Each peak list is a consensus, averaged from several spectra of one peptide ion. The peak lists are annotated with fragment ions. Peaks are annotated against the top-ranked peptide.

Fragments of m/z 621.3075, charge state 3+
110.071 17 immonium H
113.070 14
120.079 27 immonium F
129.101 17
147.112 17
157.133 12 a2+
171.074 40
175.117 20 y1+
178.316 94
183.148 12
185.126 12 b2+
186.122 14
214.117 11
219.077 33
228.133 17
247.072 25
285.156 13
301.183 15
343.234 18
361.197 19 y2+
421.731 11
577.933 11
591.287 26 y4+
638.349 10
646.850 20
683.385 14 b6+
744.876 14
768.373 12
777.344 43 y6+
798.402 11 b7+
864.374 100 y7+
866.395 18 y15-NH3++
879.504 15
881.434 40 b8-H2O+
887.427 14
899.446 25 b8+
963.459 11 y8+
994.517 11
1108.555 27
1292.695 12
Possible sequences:
1) LAHFTLDTVSGETEWR, probability 99%
Modifications: none | Molecular formula: C83H124N22O27 | Monoisotopic mass: 1860.9006 Da | From protein: HTH-type transcriptional regulator MurR (murR, P77245) | Protein positions: 226-241 | Protein's organism: Escherichia coli

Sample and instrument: The sample was sourced from Escherichia coli. Fragmentation was carried out by HCD.